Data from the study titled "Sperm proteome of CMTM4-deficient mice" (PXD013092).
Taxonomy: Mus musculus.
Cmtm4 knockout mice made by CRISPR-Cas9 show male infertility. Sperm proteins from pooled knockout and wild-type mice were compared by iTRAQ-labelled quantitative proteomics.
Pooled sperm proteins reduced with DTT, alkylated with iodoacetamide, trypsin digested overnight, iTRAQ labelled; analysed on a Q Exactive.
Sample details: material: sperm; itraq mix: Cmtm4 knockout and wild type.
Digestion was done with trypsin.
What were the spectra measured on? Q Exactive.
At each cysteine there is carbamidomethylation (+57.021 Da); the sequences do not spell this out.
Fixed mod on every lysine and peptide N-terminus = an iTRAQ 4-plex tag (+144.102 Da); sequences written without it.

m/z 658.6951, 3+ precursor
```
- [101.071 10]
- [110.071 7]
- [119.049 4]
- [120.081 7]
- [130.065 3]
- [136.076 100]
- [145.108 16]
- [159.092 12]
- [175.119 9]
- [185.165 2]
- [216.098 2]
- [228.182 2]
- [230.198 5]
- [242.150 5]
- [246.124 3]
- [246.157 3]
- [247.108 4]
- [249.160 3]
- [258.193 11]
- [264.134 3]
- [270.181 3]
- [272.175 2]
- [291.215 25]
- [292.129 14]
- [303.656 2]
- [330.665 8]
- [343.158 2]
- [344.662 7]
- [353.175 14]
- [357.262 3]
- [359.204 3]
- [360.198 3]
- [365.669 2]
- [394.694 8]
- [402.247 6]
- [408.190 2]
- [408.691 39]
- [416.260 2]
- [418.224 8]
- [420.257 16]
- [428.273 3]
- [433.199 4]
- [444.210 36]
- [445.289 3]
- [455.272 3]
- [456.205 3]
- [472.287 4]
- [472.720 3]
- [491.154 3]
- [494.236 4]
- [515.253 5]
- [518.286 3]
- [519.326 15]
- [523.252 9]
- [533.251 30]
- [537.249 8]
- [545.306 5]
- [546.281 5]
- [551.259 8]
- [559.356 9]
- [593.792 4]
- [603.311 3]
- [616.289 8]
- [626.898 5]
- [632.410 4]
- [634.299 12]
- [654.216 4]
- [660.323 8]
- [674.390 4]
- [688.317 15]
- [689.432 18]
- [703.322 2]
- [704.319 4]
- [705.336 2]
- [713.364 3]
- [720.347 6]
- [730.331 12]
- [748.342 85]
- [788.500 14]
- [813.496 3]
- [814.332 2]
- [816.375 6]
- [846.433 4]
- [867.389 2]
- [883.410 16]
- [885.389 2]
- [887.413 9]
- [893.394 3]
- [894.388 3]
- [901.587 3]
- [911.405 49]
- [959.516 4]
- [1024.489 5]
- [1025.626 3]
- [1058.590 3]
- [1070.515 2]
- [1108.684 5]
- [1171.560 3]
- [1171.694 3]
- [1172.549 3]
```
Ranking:
* YGEGHQAWIVGIVEK (99%)
PTMs: only the fixed ones
Elemental formula: C86[13C]6H140N22[15N]2O24
Bond coverage: 12 of 14
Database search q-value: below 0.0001
Protein match: Selenide, water dikinase 2 (Sephs2, P97364)
Position in protein: 398-412
Measured neutral mass: 1973.063 Da
Residues whose order the peaks leave open: Y1-E3
Fragment assignments: {"y1": 291.22, "y2": 420.26, "y3": 519.33, "y4": 632.41, "y5": 689.43, "y6": 788.50, "y7": 901.59, "b3": 494.24, "b4": 551.26, "b5": 688.32, "b5(2+)": 344.66, "b6": 816.38, "b6(2+)": 408.69, "b7": 887.41, "b7(2+)": 444.21, "b8(2+)": 537.25, "b9(2+)": 593.79, "y2-H2O": 402.25, "b4-H2O": 533.25, "a5": 660.32, "int. IVG": 270.18, "imm. Q": 101.07, "imm. H": 110.07, "imm. Y": 136.08, "imm. W": 159.09, "tag ion": 145.11}